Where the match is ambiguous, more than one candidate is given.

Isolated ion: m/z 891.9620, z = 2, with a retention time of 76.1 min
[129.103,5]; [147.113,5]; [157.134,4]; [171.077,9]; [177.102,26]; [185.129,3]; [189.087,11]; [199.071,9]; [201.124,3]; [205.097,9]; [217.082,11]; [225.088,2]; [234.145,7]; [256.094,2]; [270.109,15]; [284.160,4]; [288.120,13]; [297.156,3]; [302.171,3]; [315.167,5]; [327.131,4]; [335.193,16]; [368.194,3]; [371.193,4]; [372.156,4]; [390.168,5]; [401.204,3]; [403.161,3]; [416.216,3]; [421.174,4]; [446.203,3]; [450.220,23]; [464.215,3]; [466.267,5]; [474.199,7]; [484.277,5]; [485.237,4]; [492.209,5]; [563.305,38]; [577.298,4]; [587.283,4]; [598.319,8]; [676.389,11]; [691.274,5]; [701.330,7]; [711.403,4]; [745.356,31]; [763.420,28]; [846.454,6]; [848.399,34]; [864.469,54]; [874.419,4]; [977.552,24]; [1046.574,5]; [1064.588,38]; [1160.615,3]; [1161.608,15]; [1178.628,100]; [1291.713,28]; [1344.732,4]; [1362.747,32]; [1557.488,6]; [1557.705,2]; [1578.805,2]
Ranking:
* GFN(deam)TAINSLTSILDTSK (toss-up, 50%)
* GFN(deam)TAINSITSILDTSK (toss-up, 50%)
The I/L forms fit the peaks equally well.
Neutral mass: 1781.909 Da
Labelled peaks under the best match: 129.103 (y1-H2O), 147.113 (y1), 157.134 (int(AI-CO)), 171.077 (int(TS-H2O)), 177.102 (a2), 185.129 (int(AI)), 189.087 (int(TS)), 199.071 (int(N(deam)T-H2O)), 201.124 (int(SL)), 205.097 (b2), 217.082 (int(N(deam)T)), 234.145 (y2), 270.109 (int(N(deam)TA-H2O)), 284.160 (int(SLT-H2O)), 288.120 (int(N(deam)TA)), 297.156 (int(INS-H2O)), 302.171 (int(SLT)), 315.167 (int(INS)), 335.193 (y3), 401.204 (int(N(deam)TAI)), 403.161 (b4-H2O), 416.216 (int(NSLT)), 421.174 (b4), 450.220 (y4), 464.215 (a5), 474.199 (b5-H2O), 492.209 (b5), 563.305 (y5), 587.283 (b6-H2O), 676.389 (y6), 701.330 (b7-H2O), 763.420 (y7), 846.454 (y8-H2O), 864.469 (y8), 977.552 (y9), 1046.574 (y10-H2O), 1064.588 (y10), 1160.615 (y11-H2O), 1161.608 (y11-NH3), 1178.628 (y11), 1291.713 (y12), 1344.732 (y13-H2O), 1362.747 (y13)

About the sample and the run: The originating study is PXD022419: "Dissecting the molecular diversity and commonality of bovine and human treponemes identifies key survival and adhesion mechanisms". Proteins were proteolysed with trypsin. Instrument: Q Exactive.